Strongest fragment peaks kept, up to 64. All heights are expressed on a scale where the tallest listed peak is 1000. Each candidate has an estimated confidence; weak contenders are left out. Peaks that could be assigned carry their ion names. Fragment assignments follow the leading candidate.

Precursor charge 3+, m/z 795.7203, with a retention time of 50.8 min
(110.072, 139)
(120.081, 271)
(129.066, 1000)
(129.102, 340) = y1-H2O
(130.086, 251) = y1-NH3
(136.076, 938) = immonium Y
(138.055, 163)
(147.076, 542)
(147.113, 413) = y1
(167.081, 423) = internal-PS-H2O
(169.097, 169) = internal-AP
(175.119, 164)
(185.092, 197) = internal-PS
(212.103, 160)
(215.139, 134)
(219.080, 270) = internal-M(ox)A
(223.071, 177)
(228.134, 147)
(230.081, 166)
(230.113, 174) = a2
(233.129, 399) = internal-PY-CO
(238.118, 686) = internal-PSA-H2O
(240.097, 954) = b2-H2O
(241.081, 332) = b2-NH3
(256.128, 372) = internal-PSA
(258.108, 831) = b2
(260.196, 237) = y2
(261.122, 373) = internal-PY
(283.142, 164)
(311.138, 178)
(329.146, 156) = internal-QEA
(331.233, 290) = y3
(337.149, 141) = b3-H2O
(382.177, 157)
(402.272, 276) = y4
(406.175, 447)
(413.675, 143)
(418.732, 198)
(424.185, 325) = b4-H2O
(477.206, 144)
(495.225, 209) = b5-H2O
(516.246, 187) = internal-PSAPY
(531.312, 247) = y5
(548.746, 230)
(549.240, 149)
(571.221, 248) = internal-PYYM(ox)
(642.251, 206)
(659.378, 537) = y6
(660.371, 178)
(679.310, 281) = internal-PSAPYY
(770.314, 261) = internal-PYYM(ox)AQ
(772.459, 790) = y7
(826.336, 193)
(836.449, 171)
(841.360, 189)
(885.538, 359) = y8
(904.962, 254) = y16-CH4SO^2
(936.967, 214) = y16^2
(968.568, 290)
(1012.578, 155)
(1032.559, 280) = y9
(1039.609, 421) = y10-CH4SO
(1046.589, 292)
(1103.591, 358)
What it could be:
#1 EQPSAPYYM(ox)AQAM(ox)IIQEAALK: very strong
Chemical formula: C105H165N25O34S2
Theoretical neutral mass: 2384.1392 Da
Explained intensity: 65%
Bond coverage: 11 of 20

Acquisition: Digestion protease: trypsin. Peptides were fragmented with HCD and the spectra were recorded on Q Exactive.